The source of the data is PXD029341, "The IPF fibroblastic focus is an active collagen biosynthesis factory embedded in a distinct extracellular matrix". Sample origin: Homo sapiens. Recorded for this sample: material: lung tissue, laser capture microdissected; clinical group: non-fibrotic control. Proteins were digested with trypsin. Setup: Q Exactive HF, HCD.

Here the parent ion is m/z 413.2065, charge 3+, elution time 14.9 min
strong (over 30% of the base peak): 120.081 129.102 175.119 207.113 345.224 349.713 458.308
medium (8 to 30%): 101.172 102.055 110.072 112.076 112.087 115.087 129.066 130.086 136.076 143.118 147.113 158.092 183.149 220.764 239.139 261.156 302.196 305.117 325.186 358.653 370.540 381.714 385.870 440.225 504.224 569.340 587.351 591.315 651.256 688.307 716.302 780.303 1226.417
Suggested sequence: M(+15.99)RAEM(+15.99)ELGLR (confidence 0.99)
Molecular formula: C49H88N16O17S2 | Bond coverage: 5 of 9 | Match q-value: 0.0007 | Protein: Hexokinase-1 (HK1, P19367) | Residues: 491-500 | Taxon: Homo sapiens | Neutral mass: 1236.598 Da
Ions assigned: 175.119 = y_1, 345.224 = y_3, 458.308 = y_4, 587.351 = y_5, 504.224 = b_4, 651.256 = b_5, 780.303 = b_6, 158.092 = y_1-NH3, 569.340 = y_5-H2O, 440.225 = b_4-CH4SO, 716.302 = b_6-CH4SO, 102.055 = Imm-E, 112.087 = Imm-R-NH3